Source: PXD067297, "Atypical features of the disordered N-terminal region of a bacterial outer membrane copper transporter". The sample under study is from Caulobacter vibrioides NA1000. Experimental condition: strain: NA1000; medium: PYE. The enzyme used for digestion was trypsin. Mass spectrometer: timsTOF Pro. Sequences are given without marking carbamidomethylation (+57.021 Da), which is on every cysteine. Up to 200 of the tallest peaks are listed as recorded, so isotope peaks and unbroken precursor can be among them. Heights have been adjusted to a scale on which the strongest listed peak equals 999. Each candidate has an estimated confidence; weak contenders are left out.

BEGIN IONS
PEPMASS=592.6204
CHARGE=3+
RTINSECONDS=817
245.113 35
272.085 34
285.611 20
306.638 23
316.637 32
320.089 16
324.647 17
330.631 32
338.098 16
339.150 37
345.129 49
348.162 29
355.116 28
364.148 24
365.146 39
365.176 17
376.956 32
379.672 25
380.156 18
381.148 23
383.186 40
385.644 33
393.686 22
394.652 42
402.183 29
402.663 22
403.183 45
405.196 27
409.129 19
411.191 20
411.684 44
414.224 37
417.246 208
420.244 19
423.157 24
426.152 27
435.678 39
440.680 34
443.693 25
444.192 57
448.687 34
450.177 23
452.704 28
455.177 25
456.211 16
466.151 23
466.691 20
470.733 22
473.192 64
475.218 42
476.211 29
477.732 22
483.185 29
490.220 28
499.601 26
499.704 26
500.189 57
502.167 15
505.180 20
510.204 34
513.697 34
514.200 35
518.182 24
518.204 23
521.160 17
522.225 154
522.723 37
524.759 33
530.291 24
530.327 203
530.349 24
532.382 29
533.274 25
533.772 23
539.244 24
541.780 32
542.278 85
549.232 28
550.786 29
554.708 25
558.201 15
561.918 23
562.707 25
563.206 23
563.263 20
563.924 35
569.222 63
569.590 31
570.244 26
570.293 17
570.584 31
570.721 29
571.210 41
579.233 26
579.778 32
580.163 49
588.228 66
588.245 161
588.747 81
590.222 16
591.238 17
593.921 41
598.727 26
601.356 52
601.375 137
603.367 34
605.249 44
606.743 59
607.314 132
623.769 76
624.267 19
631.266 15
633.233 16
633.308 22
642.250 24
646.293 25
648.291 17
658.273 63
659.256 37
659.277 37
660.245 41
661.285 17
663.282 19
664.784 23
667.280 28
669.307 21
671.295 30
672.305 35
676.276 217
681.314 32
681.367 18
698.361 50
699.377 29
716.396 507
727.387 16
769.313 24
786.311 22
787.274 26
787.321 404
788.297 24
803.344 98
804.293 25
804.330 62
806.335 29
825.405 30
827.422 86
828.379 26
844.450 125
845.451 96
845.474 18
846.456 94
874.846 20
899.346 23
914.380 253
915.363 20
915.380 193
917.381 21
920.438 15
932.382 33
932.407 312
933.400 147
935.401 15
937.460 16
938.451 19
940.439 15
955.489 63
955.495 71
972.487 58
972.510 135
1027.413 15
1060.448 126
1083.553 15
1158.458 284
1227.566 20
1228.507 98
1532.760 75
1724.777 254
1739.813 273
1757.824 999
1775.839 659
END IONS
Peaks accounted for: b3 at 381.15, y7-NH3²⁺ at 414.22, y3 at 417.25, b4 at 518.20, b9-NH3²⁺ at 522.23, b9-NH3²⁺+i at 522.72, y4 at 530.33, y9-H2O²⁺ at 541.78, y9-NH3²⁺ at 542.28, y9²⁺ at 550.79, b10-H2O²⁺ at 579.23, b5-NH3 at 588.23, b10²⁺ at 588.25, b10²⁺+i at 588.75, y5 at 601.38, b5 at 605.25, b11²⁺ at 623.77, b11²⁺+i at 624.27, b6-H2O at 658.27, b6-NH3 at 659.26, b6-H2O+i at 659.28, b12-H2O²⁺ at 671.30, b6 at 676.28, y12²⁺ at 698.36, y6-NH3 at 699.38, y6 at 716.40, b7-NH3 at 787.32, b7 at 804.33, y7-NH3 at 827.42, y7 at 844.45, y7+i at 845.45, y7+2i at 846.46, b8-H2O at 914.38, b8-NH3 at 915.36, b8-H2O+i at 915.38, b8 at 932.41, y8-NH3 at 955.49, y8 at 972.51, b9 at 1060.45, y9-NH3 at 1083.55, b10-NH3 at 1158.46, b11-H2O at 1228.51, y13 at 1532.76, p at 1775.84
Putative peptide: QDHHSAQQQDAIIER
ID confidence: 99%
PTMs: none; Elemental formula: C72H114N26O27; Error: +2.6 ppm; Explained intensity: 50%; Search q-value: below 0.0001; Species: Caulobacter vibrioides; Precursor neutral mass: 1774.839 Da